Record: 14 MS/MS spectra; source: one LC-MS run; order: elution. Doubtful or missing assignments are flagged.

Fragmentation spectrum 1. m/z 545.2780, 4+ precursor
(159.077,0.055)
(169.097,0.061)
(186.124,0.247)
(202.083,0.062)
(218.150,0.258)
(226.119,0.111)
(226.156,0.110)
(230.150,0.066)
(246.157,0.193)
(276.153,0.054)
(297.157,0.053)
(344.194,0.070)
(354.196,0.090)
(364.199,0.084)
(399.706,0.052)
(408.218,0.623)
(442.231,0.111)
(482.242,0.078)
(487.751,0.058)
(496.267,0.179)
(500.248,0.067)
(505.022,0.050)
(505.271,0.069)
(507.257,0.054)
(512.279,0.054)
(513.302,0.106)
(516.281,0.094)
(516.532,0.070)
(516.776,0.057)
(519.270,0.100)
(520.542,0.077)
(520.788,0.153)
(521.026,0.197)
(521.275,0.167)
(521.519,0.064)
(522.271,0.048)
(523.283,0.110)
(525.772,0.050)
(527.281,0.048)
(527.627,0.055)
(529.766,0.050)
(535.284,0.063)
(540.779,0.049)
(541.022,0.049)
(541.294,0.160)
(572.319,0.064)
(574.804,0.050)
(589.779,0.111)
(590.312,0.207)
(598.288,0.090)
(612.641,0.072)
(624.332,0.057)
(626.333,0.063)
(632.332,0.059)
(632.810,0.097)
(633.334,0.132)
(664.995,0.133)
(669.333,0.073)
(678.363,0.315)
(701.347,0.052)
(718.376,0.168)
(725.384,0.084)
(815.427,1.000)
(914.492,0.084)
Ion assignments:
218.150	y2
519.270	y5
590.312	y6
718.376	y7
815.427	y8
408.218	y8(2+)
914.492	y9
572.319	y11(2+)
678.363	y13(2+)
527.627	y15(3+)
664.995	y19(3+)
186.124	b2
344.194	b4
632.810	b12(2+)
701.347	y7-17
399.706	y8-17(2+)
169.097	b2-17
500.248	b6-98
520.788	prec-98(4+)
540.779	prec-18(4+)
541.022	prec-17(4+)
159.077	int. SA
226.119	int. PQ
226.156	int. PK
230.150	int. TK
297.157	int. PQA
442.231	int. KPDT
598.288	int. PQATAE
Match: GKSASS[+79.9663]PKPDTKVPQATAEAK
Estimated probability: 0.70
Runners-up: GKSAS[+79.9663]SPKPDTKVPQATAEAK [0.25]
Localization is not certain.
Measured neutral mass: 2177.083 Da

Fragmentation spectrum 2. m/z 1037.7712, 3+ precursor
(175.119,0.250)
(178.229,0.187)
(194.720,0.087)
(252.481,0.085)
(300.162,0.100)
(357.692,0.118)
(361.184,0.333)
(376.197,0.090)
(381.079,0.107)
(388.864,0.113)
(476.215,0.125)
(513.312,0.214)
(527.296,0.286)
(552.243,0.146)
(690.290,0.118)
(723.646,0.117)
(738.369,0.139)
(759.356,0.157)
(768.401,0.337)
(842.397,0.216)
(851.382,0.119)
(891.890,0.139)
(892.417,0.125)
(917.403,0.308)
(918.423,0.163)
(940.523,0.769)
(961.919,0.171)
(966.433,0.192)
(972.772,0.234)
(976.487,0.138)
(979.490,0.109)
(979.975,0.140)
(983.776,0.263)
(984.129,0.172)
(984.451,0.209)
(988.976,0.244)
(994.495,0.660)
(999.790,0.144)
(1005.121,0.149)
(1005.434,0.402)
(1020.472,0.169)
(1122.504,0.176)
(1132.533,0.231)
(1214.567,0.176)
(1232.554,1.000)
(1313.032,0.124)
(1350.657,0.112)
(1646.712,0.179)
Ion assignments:
175.119	y1
527.296	y5
768.401	y8
994.495	y10
513.312	b4
917.403	b7
1232.554	b10
759.356	b13(2+)
1646.712	b14
892.417	b15(2+)
376.197	y8-17(2+)
976.487	y10-18
1214.567	b10-18
1005.121	prec-98(3+)
552.243	int. PSTEH
Match: KRLDC[+57.0215]EDVTDPSTEHS[+79.9663]S[+79.9663]PEGPSPGPTR
Estimated probability: 0.60
Runners-up: KRLDC[+57.0215]EDVTDPS[+79.9663]TEHSS[+79.9663]PEGPSPGPTR [0.15]
Localization is not certain.
Measured neutral mass: 3110.292 Da

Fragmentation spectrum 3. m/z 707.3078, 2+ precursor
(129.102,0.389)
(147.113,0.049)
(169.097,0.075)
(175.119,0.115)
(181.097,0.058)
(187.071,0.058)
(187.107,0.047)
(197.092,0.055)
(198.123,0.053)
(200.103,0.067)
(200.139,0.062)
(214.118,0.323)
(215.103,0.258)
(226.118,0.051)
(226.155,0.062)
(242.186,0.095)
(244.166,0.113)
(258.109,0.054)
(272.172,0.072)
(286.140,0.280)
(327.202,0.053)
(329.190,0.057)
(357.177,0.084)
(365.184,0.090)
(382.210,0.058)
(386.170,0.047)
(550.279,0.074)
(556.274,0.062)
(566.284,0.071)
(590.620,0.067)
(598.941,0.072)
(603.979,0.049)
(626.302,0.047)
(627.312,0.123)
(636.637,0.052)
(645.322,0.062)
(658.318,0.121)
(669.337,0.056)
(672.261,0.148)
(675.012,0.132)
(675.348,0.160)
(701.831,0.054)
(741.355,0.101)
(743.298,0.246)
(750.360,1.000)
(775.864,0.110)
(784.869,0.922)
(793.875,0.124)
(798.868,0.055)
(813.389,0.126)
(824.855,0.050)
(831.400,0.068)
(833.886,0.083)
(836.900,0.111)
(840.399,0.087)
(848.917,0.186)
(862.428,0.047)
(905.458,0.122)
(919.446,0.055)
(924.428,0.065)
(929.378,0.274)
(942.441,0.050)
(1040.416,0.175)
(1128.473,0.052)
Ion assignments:
147.113	y1
244.166	y2
672.261	y6
743.298	y7
929.378	y8
1128.473	y10
215.103	b2
286.140	b3
357.177	b4
129.102	y1-18
226.155	y2-18
645.322	y7-98
831.400	y8-98
1040.416	y9-17
197.092	b2-18
187.107	a2
658.318	prec-98(2+)
258.109	int. DAA
386.170	int. DAAQ
Match: VDAAQWASSSS[+79.9663]PK
Estimated probability: 0.60
Runners-up: VDAAQWASSS[+79.9663]SPK [0.15]; VDAAQWASS[+79.9663]SSPK [0.10]; VDAAQWAS[+79.9663]SSSPK [0.10]
Localization is not certain.
Measured neutral mass: 1412.601 Da

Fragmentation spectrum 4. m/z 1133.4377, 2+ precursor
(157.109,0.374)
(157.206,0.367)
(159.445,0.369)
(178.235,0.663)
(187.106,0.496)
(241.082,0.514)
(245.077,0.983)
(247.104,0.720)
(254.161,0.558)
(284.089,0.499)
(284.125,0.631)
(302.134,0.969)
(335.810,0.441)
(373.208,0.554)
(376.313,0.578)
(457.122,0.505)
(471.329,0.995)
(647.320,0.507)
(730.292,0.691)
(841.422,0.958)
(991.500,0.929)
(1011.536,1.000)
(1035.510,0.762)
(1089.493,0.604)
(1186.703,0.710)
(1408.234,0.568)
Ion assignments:
247.104	y2
187.106	b2
302.134	b3
284.125	b3-18
Match: VSDVTSSGVQS[+79.9663]FDEEEGDANN
Estimated probability: 0.40
Runners-up: VSDVTSS[+79.9663]GVQSFDEEEGDANN [0.10]; VSDVTS[+79.9663]SGVQSFDEEEGDANN [0.05]
Localization is not certain.
Measured neutral mass: 2264.861 Da

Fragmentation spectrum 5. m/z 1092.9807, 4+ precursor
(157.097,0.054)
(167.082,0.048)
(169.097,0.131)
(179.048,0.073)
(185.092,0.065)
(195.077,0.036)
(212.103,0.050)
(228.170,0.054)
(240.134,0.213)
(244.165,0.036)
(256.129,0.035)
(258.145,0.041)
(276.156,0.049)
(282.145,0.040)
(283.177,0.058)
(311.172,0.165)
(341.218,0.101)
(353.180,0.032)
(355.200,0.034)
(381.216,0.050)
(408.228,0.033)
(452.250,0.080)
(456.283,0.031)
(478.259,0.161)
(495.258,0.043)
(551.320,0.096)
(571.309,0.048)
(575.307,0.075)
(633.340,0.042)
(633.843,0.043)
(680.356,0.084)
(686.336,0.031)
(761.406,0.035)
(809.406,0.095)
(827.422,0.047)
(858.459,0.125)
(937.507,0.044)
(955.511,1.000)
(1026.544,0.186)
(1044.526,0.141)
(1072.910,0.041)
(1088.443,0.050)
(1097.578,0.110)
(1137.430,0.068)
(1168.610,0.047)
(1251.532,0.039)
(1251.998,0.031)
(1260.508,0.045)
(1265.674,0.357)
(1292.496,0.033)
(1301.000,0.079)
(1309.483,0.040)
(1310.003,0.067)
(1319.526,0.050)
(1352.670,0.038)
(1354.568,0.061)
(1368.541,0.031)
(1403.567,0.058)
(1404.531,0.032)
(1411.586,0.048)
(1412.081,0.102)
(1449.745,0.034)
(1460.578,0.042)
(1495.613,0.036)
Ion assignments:
276.156	y2
575.307	y5
761.406	y7
858.459	y8
955.511	y9
478.259	y9(2+)
1026.544	y10
1097.578	y11
1168.610	y12
1265.674	y13
633.340	y13(2+)
1449.745	y15
228.170	b2
456.283	b4
571.309	b5
686.336	b6
1072.910	b17(2+)
1137.430	b18(2+)
1403.567	b24(2+)
1460.578	b25(2+)
258.145	y2-18
937.507	y9-18
809.406	y17-17(2+)
1088.443	b18-98(2+)
1309.483	b22-18(2+)
1310.003	b22-17(2+)
1354.568	b24-98(2+)
1411.586	b25-98(2+)
157.097	int. PS-28
167.082	int. PS-18
169.097	int. PA
185.092	int. PS
212.103	int. NP
240.134	int. PAA
256.129	int. SPA
282.145	int. PSP
311.172	int. PAAA
353.180	int. PSPA
355.200	int. PSVA
381.216	int. PPSV
408.228	int. PAAAP
452.250	int. PPSVA
495.258	int. PSPAAA
551.320	int. PPSVAV
633.843	y13(2+) isotope
1412.081	b25-98(2+) isotope
Match: VKLDDDS[+79.9663]EEDEESREC[+57.0215]QESTSSVANPSPAAAPPSVAVEEK
Estimated probability: 0.45
Runners-up: VKLDDDSEEDEES[+79.9663]REC[+57.0215]QESTSSVANPSPAAAPPSVAVEEK [0.40]
Localization is not certain.
Measured neutral mass: 4367.894 Da

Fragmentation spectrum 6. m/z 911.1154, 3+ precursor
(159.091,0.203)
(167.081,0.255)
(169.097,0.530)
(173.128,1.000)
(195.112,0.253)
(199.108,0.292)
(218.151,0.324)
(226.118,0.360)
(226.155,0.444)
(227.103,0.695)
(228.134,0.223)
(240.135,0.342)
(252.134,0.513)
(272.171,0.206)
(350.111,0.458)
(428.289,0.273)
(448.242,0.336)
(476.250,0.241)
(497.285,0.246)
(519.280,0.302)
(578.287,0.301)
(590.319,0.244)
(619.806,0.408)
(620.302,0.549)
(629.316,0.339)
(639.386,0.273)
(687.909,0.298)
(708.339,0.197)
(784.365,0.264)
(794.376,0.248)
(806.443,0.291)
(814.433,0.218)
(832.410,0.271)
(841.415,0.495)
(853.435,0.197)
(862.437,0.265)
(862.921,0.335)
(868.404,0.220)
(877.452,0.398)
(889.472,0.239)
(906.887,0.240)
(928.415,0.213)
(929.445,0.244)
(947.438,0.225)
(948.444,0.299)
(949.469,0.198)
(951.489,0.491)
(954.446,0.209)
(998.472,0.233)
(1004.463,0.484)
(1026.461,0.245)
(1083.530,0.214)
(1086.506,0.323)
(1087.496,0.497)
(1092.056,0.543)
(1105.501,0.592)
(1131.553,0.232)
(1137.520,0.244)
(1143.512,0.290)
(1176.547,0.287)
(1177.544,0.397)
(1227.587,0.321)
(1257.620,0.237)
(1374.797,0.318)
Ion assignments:
218.151	y2
448.242	y4
519.280	y5
590.319	y6
947.438	y9
1004.463	y10
1105.501	y11
1176.547	y12
1131.553	y22(2+)
1257.620	b25(2+)
929.445	y9-18
1087.496	y11-18
629.316	y13-18(2+)
868.404	y17-18(2+)
998.472	b20-18(2+)
173.128	a2
1177.544	y12 isotope
Match: TVPATPPRTGS[+79.9663]PLTVATGNDQAATEAK
Estimated probability: 0.65
Runners-up: TVPAT[+79.9663]PPRTGSPLTVATGNDQAATEAK [0.10]; T[+79.9663]VPATPPRTGSPLTVATGNDQAATEAK [0.05]
Localization is not certain.
Measured neutral mass: 2730.324 Da

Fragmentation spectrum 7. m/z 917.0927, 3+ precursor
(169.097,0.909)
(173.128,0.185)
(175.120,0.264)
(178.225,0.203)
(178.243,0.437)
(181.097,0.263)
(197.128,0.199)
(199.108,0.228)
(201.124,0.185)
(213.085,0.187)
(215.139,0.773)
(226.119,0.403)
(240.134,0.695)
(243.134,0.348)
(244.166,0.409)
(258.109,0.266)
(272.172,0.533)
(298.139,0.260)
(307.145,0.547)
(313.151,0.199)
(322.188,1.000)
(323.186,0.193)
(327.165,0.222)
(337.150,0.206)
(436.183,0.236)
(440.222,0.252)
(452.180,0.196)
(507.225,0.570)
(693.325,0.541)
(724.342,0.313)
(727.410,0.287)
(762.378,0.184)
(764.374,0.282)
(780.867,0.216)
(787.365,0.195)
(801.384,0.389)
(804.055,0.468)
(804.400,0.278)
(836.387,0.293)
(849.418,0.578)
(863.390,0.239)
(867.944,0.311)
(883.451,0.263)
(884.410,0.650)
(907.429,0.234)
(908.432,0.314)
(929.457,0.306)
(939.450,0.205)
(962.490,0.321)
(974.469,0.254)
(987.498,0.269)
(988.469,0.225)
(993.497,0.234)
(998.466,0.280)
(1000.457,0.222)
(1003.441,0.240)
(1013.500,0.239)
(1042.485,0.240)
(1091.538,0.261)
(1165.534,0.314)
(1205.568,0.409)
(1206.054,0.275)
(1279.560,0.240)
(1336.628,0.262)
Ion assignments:
307.145	y2
436.183	y3
507.225	y4
693.325	y6
849.418	y8
962.490	y9
1091.538	y10
1336.628	y12
801.384	y14(2+)
907.429	y16(2+)
836.387	y23(3+)
243.134	b2
1205.568	y11-17
724.342	y13-17(2+)
998.466	y18-98(2+)
780.867	b15-98(2+)
215.139	a2
240.134	int. PAA
298.139	int. EPA
327.165	int. PAAS
Match: LEPAASSLS[+79.9663]PDHKNMEIGVSVAEC[+57.0215]K
Estimated probability: 0.65
Runners-up: LEPAAS[+79.9663]SLSPDHKNMEIGVSVAEC[+57.0215]K [0.20]; LEPAASS[+79.9663]LSPDHKNMEIGVSVAEC[+57.0215]K [0.15]
Localization is not certain.
Measured neutral mass: 2748.256 Da

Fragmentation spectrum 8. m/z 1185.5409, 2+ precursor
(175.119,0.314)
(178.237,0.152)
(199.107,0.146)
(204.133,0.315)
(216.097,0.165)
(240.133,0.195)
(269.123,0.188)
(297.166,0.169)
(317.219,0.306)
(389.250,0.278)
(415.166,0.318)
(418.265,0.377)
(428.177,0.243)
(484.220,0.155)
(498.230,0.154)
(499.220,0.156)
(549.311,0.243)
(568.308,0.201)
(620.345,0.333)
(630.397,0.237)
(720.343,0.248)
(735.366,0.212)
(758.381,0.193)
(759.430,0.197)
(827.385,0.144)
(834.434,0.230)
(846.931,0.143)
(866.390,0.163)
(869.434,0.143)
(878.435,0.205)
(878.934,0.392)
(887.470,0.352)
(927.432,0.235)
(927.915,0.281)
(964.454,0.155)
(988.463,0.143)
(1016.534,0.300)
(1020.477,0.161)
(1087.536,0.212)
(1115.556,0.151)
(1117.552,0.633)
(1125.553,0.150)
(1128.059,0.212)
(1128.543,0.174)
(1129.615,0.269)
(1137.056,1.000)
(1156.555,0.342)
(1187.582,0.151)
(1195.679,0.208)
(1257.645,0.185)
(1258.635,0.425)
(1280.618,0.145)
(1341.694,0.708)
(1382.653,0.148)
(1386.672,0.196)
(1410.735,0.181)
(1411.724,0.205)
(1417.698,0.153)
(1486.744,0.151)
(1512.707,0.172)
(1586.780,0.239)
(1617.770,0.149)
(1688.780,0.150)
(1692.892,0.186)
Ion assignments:
175.119	y1
389.250	y3
630.397	y5
759.430	y6
1016.534	y8
1129.615	y9
1341.694	y11
927.432	y15(2+)
1410.735	y12-98
878.435	y15-98(2+)
428.177	b5-18
499.220	b6-18
216.097	int. TGG
878.934	y15-98(2+) isotope
Match: ETTGGAPTM[+15.9949]S[+79.9663]PDLEQEQLTIR
Estimated probability: 0.85
Molecular formula: C94H157N26O41PS; Calculated monoisotopic mass: 2369.0458 Da; Measured neutral mass: 2369.067 Da

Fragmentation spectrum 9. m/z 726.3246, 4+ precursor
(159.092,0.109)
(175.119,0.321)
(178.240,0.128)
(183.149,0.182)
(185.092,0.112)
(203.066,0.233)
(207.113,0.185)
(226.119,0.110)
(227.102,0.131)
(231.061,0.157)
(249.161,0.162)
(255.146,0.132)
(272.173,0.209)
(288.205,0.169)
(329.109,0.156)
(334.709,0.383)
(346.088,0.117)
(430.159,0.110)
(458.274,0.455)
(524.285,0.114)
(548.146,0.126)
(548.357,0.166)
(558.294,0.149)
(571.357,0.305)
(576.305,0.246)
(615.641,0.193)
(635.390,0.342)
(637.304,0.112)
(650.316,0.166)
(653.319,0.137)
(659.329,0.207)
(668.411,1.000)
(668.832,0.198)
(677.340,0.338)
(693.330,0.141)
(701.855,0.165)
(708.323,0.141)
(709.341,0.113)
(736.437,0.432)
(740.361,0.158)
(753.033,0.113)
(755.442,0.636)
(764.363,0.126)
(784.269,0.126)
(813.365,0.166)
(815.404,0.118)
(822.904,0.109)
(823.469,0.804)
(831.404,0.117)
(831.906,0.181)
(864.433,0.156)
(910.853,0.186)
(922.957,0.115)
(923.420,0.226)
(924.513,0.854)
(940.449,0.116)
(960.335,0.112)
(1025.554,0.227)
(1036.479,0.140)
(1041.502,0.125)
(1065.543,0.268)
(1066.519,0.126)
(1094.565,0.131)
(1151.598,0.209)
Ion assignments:
175.119	y1
272.173	y2
458.274	y4
571.357	y5
668.411	y6
334.709	y6(2+)
755.442	y7
231.061	b2
346.088	b3
548.146	b5
784.269	b7
255.146	y2-17
910.853	b16-98(2+)
203.066	a2
Match: DDDSDVHS[+79.9663]PRYSFSDDTKSPLSVPR
Estimated probability: 0.50
Runners-up: DDDSDVHSPRYSFS[+79.9663]DDTKSPLSVPR [0.15]; DDDSDVHSPRYS[+79.9663]FSDDTKSPLSVPR [0.15]
Localization is not certain.
Measured neutral mass: 2901.269 Da

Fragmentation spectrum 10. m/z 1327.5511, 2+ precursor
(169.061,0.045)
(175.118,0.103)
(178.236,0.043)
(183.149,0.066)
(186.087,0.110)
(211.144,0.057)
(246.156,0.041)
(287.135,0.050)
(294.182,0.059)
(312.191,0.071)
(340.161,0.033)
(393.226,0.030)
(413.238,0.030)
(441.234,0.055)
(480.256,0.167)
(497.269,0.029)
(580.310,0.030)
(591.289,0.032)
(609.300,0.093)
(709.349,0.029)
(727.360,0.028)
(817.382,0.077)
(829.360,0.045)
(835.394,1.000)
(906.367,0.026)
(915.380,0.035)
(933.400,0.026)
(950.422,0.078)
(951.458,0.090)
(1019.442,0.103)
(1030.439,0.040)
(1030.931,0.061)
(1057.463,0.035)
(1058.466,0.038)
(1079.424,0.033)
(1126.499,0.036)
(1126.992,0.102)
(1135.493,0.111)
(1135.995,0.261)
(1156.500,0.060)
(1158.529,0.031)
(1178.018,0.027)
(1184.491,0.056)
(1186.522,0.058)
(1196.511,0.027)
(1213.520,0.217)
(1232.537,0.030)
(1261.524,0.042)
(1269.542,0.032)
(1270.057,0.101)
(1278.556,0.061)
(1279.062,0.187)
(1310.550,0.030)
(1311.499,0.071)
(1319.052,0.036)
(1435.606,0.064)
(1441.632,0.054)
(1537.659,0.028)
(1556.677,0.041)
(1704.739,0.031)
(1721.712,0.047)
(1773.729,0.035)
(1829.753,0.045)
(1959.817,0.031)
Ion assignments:
175.118	y1
246.156	y2
393.226	y3
480.256	y4
609.300	y5
835.394	y7
950.422	y8
1311.499	y11
1079.424	y19(2+)
1184.491	y21(2+)
186.087	b2
287.135	b3
497.269	b5
727.360	b7
1537.659	b15
591.289	y5-18
817.382	y7-18
933.400	y8-17
1019.442	y9-98
1156.500	y10-98
1213.520	y11-98
1441.632	y13-98
1556.677	y14-98
1829.753	y17-98
915.380	y17-98(2+)
1030.439	y19-98(2+)
1135.493	y21-98(2+)
169.061	b2-17
580.310	b6-18
709.349	b7-18
1721.712	b17-98
1278.556	prec-98(2+)
1319.052	prec-17(2+)
183.149	int. PL-28
211.144	int. PL
294.182	int. TPL-18
312.191	int. TPL
413.238	int. TPLT
441.234	int. PLTE
1030.931	y19-98(2+) isotope
1135.995	y21-98(2+) isotope
Match: GQTPLTEGSEDLDGHS[+79.9663]DPEESFAR
Estimated probability: 0.99
Molecular formula: C106H161N30O48P; Calculated monoisotopic mass: 2653.0817 Da; Measured neutral mass: 2653.088 Da

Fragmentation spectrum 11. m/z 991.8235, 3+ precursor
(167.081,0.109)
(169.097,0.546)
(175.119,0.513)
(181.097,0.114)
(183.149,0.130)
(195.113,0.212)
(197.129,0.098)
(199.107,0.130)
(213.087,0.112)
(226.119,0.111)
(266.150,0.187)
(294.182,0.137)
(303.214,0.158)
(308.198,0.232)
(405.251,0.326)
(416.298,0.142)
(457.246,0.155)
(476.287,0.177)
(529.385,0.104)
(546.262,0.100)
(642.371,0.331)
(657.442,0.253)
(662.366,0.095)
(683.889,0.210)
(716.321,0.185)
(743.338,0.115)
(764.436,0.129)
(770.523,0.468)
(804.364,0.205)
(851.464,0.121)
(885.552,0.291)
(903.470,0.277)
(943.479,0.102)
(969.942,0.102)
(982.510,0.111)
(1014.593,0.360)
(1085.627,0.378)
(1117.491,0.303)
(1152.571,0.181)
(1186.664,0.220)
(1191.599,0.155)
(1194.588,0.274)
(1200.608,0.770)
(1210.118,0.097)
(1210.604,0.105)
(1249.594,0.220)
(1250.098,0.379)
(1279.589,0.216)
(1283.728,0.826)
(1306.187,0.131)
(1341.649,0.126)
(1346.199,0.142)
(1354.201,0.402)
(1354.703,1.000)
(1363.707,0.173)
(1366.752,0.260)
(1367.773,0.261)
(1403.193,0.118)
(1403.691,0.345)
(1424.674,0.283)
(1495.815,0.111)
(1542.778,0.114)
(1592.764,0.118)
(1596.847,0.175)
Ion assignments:
175.119	y1
303.214	y2
416.298	y3
529.385	y4
657.442	y5
770.523	y6
885.552	y7
1014.593	y8
1085.627	y9
1283.728	y11
642.371	y11(2+)
1249.594	y21(2+)
1403.193	y24(2+)
169.097	b2
266.150	b3
476.287	b5
683.889	y12-98(2+)
1495.815	y13-98
1596.847	y14-98
1200.608	y21-98(2+)
1354.201	y24-98(2+)
1592.764	b15-98
181.097	int. PT-18
195.113	int. PP
197.129	int. PV
199.107	int. PT
294.182	int. PPV
308.198	int. PPL
405.251	int. PPPL
457.246	int. PPVY
1250.098	y21(2+) isotope
1354.703	y24-98(2+) isotope
1403.691	y24(2+) isotope
Match: APPPLPPVYSMETET[+79.9663]PTAEDIQLLKR
Estimated probability: 0.90
Molecular formula: C130H210N31O44PS; Calculated monoisotopic mass: 2972.4606 Da; Measured neutral mass: 2972.449 Da

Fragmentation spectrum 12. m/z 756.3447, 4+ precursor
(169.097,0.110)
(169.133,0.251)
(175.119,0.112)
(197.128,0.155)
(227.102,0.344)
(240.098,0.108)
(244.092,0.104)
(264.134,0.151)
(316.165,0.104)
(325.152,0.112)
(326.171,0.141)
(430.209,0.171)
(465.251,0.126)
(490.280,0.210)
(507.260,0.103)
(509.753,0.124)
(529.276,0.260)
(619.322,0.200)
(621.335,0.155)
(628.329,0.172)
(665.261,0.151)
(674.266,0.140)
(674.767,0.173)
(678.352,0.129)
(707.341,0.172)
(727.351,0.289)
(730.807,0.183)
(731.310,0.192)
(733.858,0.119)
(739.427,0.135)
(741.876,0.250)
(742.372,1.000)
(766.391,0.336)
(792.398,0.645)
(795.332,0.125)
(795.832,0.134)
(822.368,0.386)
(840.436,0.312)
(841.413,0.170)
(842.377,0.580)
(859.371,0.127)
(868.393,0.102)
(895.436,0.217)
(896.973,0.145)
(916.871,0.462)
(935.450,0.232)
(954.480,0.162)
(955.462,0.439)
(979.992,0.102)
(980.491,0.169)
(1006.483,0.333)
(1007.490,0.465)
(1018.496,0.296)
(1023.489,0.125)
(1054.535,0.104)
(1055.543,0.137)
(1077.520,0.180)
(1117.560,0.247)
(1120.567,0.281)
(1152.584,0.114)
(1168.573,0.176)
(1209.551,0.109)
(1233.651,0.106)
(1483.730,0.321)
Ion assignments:
507.260	y4
707.341	y6
822.368	y7
935.450	y8
1006.483	y9
1077.520	y10
674.266	b13(2+)
730.807	b14(2+)
795.332	b15(2+)
916.871	b17(2+)
665.261	b13-18(2+)
1209.551	b24-98(2+)
674.767	b13(2+) isotope
731.310	b14(2+) isotope
795.832	b15(2+) isotope
Match: KSEPSS[+79.9663]PDHGSSAIEQDLAALDAEMTQK
Estimated probability: 0.35
Runners-up: KS[+79.9663]EPSSPDHGSSAIEQDLAALDAEMTQK [0.25]; KSEPS[+79.9663]SPDHGSSAIEQDLAALDAEMTQK [0.20]
Localization is not certain.
Measured neutral mass: 3021.350 Da

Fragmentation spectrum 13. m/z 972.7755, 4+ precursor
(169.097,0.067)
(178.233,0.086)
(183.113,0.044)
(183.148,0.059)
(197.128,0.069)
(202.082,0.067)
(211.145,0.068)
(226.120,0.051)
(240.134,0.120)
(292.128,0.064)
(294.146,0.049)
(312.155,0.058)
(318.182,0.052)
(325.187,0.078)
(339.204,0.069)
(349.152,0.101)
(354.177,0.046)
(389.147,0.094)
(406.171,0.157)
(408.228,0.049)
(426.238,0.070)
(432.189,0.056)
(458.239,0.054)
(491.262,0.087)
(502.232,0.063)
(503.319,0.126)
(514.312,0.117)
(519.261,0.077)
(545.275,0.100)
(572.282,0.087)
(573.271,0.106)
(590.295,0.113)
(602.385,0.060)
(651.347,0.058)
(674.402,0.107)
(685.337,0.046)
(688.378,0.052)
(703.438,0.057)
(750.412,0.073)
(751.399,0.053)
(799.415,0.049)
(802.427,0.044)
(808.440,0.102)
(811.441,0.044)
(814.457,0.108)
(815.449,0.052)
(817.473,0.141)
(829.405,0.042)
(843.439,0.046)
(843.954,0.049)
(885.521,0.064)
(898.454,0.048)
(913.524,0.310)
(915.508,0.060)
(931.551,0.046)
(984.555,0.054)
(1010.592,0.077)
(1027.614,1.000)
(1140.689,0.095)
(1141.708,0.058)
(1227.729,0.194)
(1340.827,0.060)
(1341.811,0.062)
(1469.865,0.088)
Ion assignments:
503.319	y5
602.385	y6
703.438	y7
817.473	y8
1027.614	y10
514.312	y10(2+)
1140.689	y11
1227.729	y12
1340.827	y13
1469.865	y14
202.082	b2
349.152	b3
406.171	b4
519.261	b5
590.295	b6
829.405	b9
913.524	y9-17
1010.592	y10-17
389.147	b4-17
502.232	b5-17
572.282	b6-18
573.271	b6-17
491.262	a5
169.097	int. AP
183.148	int. PL-28
197.128	int. VP
211.145	int. PL
240.134	int. APA
292.128	int. SFG
318.182	int. FGL
325.187	int. PLN
339.204	int. PLQ
674.402	int. PLQVHV
Match: NSFGLAPAAPLQVHVPLS[+79.9663]PNQTVEISLPLNTVGSVLK
Estimated probability: 0.80
Runners-up: NSFGLAPAAPLQVHVPLSPNQT[+79.9663]VEISLPLNTVGSVLK [0.05]
Localization is not certain.
Measured neutral mass: 3887.073 Da

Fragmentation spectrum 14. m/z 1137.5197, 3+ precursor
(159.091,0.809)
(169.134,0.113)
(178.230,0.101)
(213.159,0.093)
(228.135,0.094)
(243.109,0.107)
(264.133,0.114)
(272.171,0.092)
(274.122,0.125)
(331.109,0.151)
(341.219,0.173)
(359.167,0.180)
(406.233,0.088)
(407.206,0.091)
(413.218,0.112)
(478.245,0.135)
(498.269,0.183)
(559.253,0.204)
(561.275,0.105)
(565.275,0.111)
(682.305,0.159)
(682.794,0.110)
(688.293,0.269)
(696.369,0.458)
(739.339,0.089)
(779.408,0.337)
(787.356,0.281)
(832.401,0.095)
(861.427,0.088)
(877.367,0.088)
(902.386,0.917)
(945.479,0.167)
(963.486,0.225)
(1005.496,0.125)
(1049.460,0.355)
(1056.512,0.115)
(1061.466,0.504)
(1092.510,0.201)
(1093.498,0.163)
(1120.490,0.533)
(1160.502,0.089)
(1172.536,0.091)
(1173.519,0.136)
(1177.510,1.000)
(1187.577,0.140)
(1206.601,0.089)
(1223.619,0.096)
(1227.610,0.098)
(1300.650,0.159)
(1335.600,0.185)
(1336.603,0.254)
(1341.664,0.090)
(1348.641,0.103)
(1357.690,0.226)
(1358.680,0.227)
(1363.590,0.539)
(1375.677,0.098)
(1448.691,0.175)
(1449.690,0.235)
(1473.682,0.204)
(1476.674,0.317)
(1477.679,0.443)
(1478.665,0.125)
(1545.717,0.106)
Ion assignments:
498.269	y5
696.369	y7
1061.466	y10
1473.682	y14
359.167	b3
559.253	b5
688.293	b6
787.356	b7
902.386	b8
1049.460	b9
1120.490	b10
1177.510	b11
1363.590	b12
682.305	b12(2+)
1476.674	b13
779.408	y8-98
963.486	y10-98
1375.677	y14-98
1172.536	y22-18(2+)
1160.502	b11-17
1335.600	a12
228.135	int. LN
243.109	int. NQ
274.122	int. LC[+57.0215]
407.206	int. PTHA
413.218	int. GLNQ
565.275	int. PTHAAS
159.091	Imm-W
1336.603	a12 isotope
1477.679	b13 isotope
Match: RSDAEEVDFAGWLC[+57.0215]STIGLNQPST[+79.9663]PTHAASI
Estimated probability: 0.95
Molecular formula: C143H221N40O53PS; Calculated monoisotopic mass: 3409.5286 Da; Measured neutral mass: 3409.537 Da

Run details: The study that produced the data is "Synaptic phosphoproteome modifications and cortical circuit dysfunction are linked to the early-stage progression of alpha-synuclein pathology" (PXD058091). The sample material stems from Mus musculus. Conditions of this sample: strain: C57; material: sensorimotor cortex homogenate; treatment: monomeric alpha-synuclein (control); time: 3 months post-injection; extract: phosphopeptide enrichment (PolyMAC). The digest was prepared with trypsin. The peptide ions were fragmented by HCD; the mass spectrometer was Orbitrap Fusion Lumos.